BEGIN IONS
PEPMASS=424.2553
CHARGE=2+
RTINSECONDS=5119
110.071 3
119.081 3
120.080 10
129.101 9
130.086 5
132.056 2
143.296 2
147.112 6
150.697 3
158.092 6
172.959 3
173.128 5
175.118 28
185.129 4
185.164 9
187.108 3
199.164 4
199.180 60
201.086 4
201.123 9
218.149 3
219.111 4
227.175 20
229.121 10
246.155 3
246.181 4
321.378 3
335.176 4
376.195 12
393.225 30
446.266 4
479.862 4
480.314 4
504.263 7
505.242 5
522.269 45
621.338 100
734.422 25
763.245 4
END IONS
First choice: LLVEFAR
Posterior probability: 99%
Lower-ranked matches: none close
Modified residues: none
Molecular formula: C40H66N10O10
Theoretical neutral mass: 846.4963 Da
Intensity explained: 76%
Protein: ATP-dependent RNA helicase DDX54 (DDX54, Q8TDD1)
Protein's organism: Homo sapiens
Neutral mass: 846.496 Da
Matched peaks:
* 175.118 = y1+
* 246.155 = y2+
* 393.225 = y3+
* 522.269 = y4+
* 621.338 = y5+
* 734.422 = y6+
* 227.175 = b2+
* 158.092 = y1-NH3+
* 376.195 = y3-NH3+
* 504.263 = y4-H2O+
* 505.242 = y4-NH3+
* 199.180 = a2+
* 219.111 = internal FA
* 120.080 = immonium F

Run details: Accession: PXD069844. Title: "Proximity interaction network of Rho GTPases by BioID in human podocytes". Source species: Homo sapiens. Sample details: material: immortalized podocytes, streptavidin pulldown. The proteins were cleaved with trypsin. The data come from Orbitrap Fusion.